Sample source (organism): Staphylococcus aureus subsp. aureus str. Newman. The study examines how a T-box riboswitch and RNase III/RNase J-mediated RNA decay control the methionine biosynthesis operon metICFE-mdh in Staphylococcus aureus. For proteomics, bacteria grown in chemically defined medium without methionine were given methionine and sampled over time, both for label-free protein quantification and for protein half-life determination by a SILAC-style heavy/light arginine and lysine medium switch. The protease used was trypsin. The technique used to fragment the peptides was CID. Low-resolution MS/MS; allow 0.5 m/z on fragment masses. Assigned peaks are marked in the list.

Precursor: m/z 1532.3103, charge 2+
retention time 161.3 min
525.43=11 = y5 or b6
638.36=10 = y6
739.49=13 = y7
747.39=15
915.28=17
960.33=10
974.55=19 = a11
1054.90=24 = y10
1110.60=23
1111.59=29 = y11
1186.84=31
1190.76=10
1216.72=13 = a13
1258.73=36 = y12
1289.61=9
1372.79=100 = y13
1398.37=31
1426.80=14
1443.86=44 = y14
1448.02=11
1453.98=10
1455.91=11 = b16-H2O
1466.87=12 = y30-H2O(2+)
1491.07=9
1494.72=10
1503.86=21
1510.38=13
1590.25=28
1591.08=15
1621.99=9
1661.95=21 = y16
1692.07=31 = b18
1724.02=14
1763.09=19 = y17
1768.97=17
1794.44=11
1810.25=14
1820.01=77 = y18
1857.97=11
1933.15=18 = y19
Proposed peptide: LVVVGGGYIGSELGTAFANFGSEVTILEGAK[Label:13C(6)15N(2)]
P(correct): 0.90
PTMs: a heavy SILAC label on K31; Calculated monoisotopic mass: 3062.6056 Da; Mass error: +0.2 ppm; Matched intensity: 58%; Bond coverage: 11 of 30; Measured neutral mass: 3062.606 Da